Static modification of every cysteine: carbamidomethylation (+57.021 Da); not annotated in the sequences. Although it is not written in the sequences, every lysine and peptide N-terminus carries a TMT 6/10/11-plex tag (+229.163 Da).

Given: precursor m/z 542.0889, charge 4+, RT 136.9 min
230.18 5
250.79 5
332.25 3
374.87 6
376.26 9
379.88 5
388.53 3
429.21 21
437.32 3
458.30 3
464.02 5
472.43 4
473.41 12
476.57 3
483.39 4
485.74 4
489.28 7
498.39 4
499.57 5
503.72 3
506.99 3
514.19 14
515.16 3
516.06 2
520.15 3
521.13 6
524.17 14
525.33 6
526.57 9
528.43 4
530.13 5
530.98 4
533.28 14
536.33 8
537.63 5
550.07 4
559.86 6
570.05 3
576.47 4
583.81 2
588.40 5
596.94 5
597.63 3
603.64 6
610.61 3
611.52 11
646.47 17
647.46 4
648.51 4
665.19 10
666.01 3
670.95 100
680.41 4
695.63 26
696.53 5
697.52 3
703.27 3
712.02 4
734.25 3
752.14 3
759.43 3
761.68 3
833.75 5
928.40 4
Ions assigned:
y1 376.26
y2 489.28
y3 588.40
y6^2+ 611.52
y8^2+ 695.63
Peptide call: NRYLPAFEKVLK (99%)
PTMs: only the fixed ones
Precursor error: -3.5 ppm
Cleavages seen: 5 of 11
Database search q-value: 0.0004
Precursor neutral mass: 2164.326 Da
Order not shown by the fragments: N1-L4, P5-A6, F7-K9

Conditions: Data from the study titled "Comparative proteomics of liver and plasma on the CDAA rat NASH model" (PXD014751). Biological source: Rattus norvegicus. Rats were fed a choline-deficient L-amino acid-defined (CDAA) diet with cholesterol to induce NASH or a choline-supplemented (CSAA) control diet, and liver and plasma were profiled by TMT proteomics at 12 weeks to find fibrosis-predictive plasma biomarkers. Healthy and diseased animals were distributed equally across TMT plexes, and the results were integrated with liver RNA-Seq and histology. Sample conditions: strain: Han Wistar (RjHan:WI); time: 12 weeks on diet; diet: CDAA and CSAA animals mixed in one TMT plex. Cleaved with trypsin. Instrument and fragmentation method: Orbitrap Fusion Lumos, CID. The fragment scans are low resolution (about ±0.5 m/z).